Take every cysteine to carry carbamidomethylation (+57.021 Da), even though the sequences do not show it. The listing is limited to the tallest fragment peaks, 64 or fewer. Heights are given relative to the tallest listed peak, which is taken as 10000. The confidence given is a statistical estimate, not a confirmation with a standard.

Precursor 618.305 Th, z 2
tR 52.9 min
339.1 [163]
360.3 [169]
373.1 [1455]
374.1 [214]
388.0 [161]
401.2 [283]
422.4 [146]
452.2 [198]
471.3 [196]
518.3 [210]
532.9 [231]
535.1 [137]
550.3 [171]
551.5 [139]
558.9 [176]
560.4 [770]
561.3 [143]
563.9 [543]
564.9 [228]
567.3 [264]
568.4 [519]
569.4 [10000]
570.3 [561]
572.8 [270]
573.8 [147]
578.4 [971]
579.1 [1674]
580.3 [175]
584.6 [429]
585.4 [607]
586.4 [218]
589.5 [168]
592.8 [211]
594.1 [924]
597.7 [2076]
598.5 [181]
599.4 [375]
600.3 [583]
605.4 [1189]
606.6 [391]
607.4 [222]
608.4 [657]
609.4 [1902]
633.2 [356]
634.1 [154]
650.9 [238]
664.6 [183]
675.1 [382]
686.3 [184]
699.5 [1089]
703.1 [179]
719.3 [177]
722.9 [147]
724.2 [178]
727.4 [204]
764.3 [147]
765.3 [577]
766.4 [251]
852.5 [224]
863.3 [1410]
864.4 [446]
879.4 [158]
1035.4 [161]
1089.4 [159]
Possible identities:
- RLS(ph)LTPDPEK [0.90]
- RLSLT(ph)PDPEK [0.10]
Elemental formula: C50H87N14O20P
Monoisotopic mass: 1234.5959 Da
Intensity explained: 49%
Protein match: FK506-binding protein 15 (Fkbp15, Q6P9Q6)
Protein's organism: Mus musculus
Measured neutral mass: 1234.595 Da
Stretches of unproven order: R1-T5, P6-D7, P8-K10
Fragment annotation under the best match: parent-H3PO4^2+ = 569.4 | parent-H2O^2+ = 609.4 | y(3) = 373.1 | b(7) = 863.3 | y(5) = 585.4 | b(7)-H3PO4 = 765.3 | b(7) iso1 = 864.4 | b(5)-H2O = 633.2 | y(5)-H2O = 567.3 | b(7)-H3PO4 iso1 = 766.4 | y(5) iso1 = 586.4 | y(3) iso1 = 374.1 | b(4)-H3PO4 = 452.2 | b(3)-H3PO4 = 339.1 | b(5)-H2O iso1 = 634.1

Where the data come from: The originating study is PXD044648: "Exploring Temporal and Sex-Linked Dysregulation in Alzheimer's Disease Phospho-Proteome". Material from Mus musculus was analysed. Conditions of this sample: material: hippocampus; time: 9 months of age; extract: TiO2-enriched phosphopeptides. Digestion of the proteins employed trypsin. Acquisition: CID on LTQ Orbitrap Elite. Fragment m/z values are accurate only to about 0.5.